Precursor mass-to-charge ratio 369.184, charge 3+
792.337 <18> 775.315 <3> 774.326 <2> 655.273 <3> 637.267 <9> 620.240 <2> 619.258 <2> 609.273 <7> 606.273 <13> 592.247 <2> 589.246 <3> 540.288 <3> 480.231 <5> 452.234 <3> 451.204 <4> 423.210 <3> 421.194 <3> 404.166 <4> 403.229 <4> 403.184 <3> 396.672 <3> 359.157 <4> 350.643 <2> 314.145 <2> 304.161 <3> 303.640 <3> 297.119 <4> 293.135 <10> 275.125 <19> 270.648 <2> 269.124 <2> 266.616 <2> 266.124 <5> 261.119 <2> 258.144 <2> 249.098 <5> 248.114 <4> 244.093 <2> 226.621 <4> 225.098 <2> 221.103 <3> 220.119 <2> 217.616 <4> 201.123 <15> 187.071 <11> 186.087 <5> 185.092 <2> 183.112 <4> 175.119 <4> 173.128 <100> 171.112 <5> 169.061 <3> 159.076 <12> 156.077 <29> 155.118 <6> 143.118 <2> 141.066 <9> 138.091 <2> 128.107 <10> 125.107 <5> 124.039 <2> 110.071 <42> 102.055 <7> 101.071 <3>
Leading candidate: LSIGEGQQHH (firm, 99%)
Modified residues: none
Chemical formula: C46H72N16O16
Monoisotopic mass: 1104.5312 Da
Explained intensity: 74%
Cleavages seen: 6 of 9
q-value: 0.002
Protein's organism: Mus musculus
Specificity: one end was not made by the enzyme
Stretches of unproven order: L1-S2, G4-E5, G6-Q7
Peaks accounted for:
y1	156.08
y2	293.14
y3	421.19
y5	606.27
y5++	303.64
y7	792.34
y7++	396.67
b2	201.12
y2-H2O	275.13
y3-H2O	403.18
y3-NH3	404.17
y4-NH3++	266.62
y5-NH3	589.25
y6-H2O++	359.16
y7-H2O	774.33
y7-NH3	775.32
b2-H2O	183.11
a2	173.13
int(IG-CO)	143.12
int(GE-CO)	159.08
int(GE-H2O)	169.06
int(IG)	171.11
int(GQ)	186.09
int(GE)	187.07
int(GEG)	244.09
int(SIG)	258.14
int(QH)	266.12
int(GQQ)	314.15
int(GQQH)	451.20
imm(Q)	101.07
imm(E)	102.06
imm(H)	110.07

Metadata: Biological source: Mus musculus. Sample details: strain: CD1; material: plasma; extract: heparin-bound fraction; health: normal pancreas. Protein cleavage by trypsin. What were the spectra measured on? Q Exactive.